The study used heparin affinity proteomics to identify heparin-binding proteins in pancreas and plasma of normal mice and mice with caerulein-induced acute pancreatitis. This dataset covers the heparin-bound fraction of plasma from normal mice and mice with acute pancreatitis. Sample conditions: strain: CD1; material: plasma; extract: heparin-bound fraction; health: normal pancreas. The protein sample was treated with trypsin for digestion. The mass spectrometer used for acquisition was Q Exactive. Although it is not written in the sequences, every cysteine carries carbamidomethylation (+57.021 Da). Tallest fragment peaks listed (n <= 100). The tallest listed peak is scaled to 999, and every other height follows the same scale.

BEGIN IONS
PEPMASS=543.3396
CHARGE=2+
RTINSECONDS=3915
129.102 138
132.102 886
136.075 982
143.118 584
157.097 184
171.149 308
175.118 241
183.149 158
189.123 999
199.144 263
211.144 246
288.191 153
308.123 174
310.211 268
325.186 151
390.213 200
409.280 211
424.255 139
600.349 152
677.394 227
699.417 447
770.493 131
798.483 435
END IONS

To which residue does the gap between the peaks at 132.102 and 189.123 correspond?
Gap 57.021: glycine (G), residue mass 57.021.

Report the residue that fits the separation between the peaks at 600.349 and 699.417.
Difference 99.068, in line with valine (V) (residue mass 99.068).

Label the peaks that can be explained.
* 129.102 = internal VG-CO
* 132.102 = y1
* 157.097 = internal VG
* 171.149 = internal VV-CO
* 183.149 = internal PL-CO
* 189.123 = y2
* 199.144 = internal VV
* 211.144 = internal PL
* 288.191 = y3
* 310.211 = internal PLV
* 325.186 = internal NPL
* 390.213 = b3
* 409.280 = internal PLVV
* 424.255 = internal NPLV
* 600.349 = b5
* 699.417 = b6
* 770.493 = a7
* 798.483 = b7

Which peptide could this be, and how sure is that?
KFNPLVVVGL (prob. 0.99)

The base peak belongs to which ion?
You are looking at y2 at m/z 189.123, which corresponds to the last 2 residues (GL), charge 1+.

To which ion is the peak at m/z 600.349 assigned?
The ion b5 gives the peak at m/z 600.349; it corresponds to the first 5 residues (KFNPL), charge 1+.

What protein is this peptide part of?
Coagulation factor V (F5, O88783), residues 1466 to 1475.